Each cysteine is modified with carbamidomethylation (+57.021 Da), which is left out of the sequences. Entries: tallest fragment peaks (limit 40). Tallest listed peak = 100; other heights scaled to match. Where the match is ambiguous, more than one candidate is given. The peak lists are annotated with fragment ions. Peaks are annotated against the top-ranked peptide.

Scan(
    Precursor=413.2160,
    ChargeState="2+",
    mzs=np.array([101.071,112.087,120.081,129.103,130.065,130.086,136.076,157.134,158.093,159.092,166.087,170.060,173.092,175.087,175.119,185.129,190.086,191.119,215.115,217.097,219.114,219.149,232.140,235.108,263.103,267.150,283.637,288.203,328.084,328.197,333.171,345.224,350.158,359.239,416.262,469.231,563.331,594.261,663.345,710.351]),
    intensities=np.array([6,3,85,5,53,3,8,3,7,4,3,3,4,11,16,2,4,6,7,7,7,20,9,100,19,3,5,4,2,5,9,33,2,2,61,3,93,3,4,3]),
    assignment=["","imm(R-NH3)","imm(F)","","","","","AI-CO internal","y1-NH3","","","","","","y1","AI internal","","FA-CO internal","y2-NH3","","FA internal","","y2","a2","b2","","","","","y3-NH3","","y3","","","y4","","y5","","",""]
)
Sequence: DFFAIGR
How sure: near certain
Monoisotopic mass: 824.4181 Da; Cleavages seen: 5 of 6; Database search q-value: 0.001; From protein: Protein YIPF (Tb08.26N11.770, Q581W2); Position in protein: 28-34; Protein's organism: Trypanosoma brucei; Precursor neutral mass: 824.417 Da

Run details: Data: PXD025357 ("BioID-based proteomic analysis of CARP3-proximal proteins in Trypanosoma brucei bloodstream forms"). Derived from Trypanosoma brucei. Sample details: material: cells; time: bloodstream form. Proteins were cut into peptides with trypsin. These spectra were measured on Q Exactive. Charge deconvolution was applied to those fragments whose charge was readable.